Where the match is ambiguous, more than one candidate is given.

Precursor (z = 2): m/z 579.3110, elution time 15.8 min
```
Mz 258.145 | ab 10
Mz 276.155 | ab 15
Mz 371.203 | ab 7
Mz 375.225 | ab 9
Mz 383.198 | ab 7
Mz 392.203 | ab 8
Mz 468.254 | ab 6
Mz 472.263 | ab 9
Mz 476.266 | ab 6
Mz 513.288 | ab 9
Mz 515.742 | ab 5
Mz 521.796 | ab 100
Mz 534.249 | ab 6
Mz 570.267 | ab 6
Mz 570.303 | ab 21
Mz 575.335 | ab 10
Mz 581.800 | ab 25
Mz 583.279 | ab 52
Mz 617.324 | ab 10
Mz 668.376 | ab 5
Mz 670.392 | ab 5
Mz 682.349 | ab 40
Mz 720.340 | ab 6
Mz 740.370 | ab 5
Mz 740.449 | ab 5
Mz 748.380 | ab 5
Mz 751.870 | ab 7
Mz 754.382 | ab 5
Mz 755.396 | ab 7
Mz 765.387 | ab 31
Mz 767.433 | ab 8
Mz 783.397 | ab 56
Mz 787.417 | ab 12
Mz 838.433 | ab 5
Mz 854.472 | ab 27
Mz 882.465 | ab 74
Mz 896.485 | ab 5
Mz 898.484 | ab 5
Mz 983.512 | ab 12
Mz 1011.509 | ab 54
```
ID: DVRPDVTVEK
Est. probability: 99%
Precursor mass error: -1.2 ppm | Intensity explained: 82% | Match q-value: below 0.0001
Explained peaks:
```
Mz 258.145 | ab 10 | assignment y2-H2O
Mz 276.155 | ab 15 | assignment y2
Mz 371.203 | ab 7 | assignment b3
Mz 375.225 | ab 9 | assignment y3
Mz 383.198 | ab 7 | assignment b7-H2O²⁺
Mz 392.203 | ab 8 | assignment b7²⁺
Mz 468.254 | ab 6 | assignment b4
Mz 472.263 | ab 9 | assignment y8²⁺
Mz 476.266 | ab 6 | assignment y4
Mz 513.288 | ab 9 | assignment y9-NH3²⁺
Mz 515.742 | ab 5 | assignment none
Mz 521.796 | ab 100 | assignment y9²⁺
Mz 534.249 | ab 6 | assignment none
Mz 570.267 | ab 6 | assignment none
Mz 570.303 | ab 21 | assignment precursor-H2O²⁺
Mz 575.335 | ab 10 | assignment y5
Mz 581.800 | ab 25 | assignment none
Mz 583.279 | ab 52 | assignment b5
Mz 617.324 | ab 10 | assignment none
Mz 668.376 | ab 5 | assignment none
Mz 670.392 | ab 5 | assignment none
Mz 682.349 | ab 40 | assignment b6
Mz 720.340 | ab 6 | assignment none
Mz 740.370 | ab 5 | assignment none
Mz 740.449 | ab 5 | assignment none
Mz 748.380 | ab 5 | assignment none
Mz 751.870 | ab 7 | assignment none
Mz 754.382 | ab 5 | assignment none
Mz 755.396 | ab 7 | assignment none
Mz 765.387 | ab 31 | assignment b7-H2O
Mz 767.433 | ab 8 | assignment none
Mz 783.397 | ab 56 | assignment b7
Mz 787.417 | ab 12 | assignment y7
Mz 838.433 | ab 5 | assignment none
Mz 854.472 | ab 27 | assignment a8
Mz 882.465 | ab 74 | assignment b8
Mz 896.485 | ab 5 | assignment none
Mz 898.484 | ab 5 | assignment none
Mz 983.512 | ab 12 | assignment a9
Mz 1011.509 | ab 54 | assignment b9
```

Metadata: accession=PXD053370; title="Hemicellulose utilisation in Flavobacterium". organism=Flavobacterium sp. F52. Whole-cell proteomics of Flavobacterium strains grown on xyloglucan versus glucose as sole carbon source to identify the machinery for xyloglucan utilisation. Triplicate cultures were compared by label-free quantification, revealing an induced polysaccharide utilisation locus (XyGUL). Cultures harvested at mid-late growth, lysed by boiling in LDS buffer, single SDS-PAGE gel band excised, reduced/alkylated, trypsin digested; nanoLC-ESI-MS/MS on Orbitrap Fusion, 60 min gradient, 25 cm column; MaxQuant LFQ. Recorded for this sample: strain: DSM2064 (UW101); material: whole cells; medium: minimal A medium with glucose. Protein cleavage by trypsin. The mass spectrometer was Orbitrap Fusion.